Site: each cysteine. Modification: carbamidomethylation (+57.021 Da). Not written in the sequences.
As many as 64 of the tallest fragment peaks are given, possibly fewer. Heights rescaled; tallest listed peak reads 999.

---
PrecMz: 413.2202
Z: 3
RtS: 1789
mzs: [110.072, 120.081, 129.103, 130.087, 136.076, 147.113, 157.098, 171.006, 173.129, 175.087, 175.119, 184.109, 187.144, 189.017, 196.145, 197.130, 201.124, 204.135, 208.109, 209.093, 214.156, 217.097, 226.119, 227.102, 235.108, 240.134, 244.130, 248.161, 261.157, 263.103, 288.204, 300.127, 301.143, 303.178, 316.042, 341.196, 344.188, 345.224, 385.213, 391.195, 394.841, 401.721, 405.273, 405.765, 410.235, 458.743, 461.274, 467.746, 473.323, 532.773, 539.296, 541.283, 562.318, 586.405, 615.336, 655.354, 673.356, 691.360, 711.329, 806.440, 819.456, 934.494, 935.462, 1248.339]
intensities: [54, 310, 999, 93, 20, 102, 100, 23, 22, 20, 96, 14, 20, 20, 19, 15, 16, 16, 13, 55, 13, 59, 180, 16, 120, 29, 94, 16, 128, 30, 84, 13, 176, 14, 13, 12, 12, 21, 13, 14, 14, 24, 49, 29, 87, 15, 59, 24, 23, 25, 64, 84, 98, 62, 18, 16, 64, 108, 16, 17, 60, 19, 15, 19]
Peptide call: GVFDKETSLNK (0.99)
Mods: none
Chemical formula: C54H88N14O19
Error: +3.0 ppm
Explained intensity: 66%
Bonds covered: 8 of 10
Species: Homo sapiens
Stretches of unproven order: G1-V2, S8-L9
Fragment assignments:
imm(F): 120.081
a2: 129.103
y1-NH3: 130.087
y1: 147.113
b2: 157.098
internal-SL-CO: 173.129
internal-SL: 201.124
internal-FD-CO: 235.108
y2-NH3: 244.130
y2: 261.157
internal-FD: 263.103
y7-NH3++: 401.721
y7++: 410.235
y8-H2O++: 458.743
y4: 461.274
y8++: 467.746
y9-NH3++: 532.773
y9++: 541.283
y5: 562.318
y6-H2O: 673.356
y6: 691.360
y7: 819.456
y8: 934.494

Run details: In terms of species, the sample is from Homo sapiens. The proteins underwent trypsin digestion. The fragmentation method was HCD.